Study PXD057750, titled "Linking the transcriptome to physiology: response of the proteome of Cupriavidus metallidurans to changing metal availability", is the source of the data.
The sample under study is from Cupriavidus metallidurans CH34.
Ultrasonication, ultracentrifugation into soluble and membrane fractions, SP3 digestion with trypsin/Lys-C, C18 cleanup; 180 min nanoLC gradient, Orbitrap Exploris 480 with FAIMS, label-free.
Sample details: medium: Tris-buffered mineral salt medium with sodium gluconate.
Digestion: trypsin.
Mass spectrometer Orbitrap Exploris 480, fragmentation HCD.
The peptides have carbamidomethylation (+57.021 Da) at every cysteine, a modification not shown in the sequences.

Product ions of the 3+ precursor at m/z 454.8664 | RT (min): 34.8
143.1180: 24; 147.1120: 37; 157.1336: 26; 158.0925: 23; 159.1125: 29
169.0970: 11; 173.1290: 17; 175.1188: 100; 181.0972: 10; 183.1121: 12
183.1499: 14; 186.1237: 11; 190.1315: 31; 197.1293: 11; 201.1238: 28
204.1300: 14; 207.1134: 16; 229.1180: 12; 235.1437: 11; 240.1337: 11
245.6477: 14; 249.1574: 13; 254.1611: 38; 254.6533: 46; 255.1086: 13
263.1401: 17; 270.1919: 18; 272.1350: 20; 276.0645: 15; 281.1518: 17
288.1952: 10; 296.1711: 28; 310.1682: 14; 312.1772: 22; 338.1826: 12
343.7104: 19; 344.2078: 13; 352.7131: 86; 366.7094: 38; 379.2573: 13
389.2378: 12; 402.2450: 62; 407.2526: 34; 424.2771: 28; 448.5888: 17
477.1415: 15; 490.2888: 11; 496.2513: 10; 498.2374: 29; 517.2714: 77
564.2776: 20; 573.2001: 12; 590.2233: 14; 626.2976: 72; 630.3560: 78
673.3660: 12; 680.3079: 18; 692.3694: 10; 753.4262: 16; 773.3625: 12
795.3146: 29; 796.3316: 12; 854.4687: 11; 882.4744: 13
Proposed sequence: CDSNLFGAGEHR, confident, 99%
Mods: only the fixed ones
Cleavages seen: 7 of 11
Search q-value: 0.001
Protein: Isoleucine--tRNA ligase (ileS, Q1LJB8)
Taxon: Cupriavidus metallidurans
Precursor neutral mass: 1361.577 Da
Stretches of unproven order: C1-D2, S3-N4, G7-A8, G9-E10
Fragment annotation:
175.1188  y1
626.2976  y6
498.2374  y4
158.0925  y1-NH3
312.1772  y2
477.1415  b4
276.0645  b2
590.2233  b5
773.3625  y7
573.2001  b5-NH3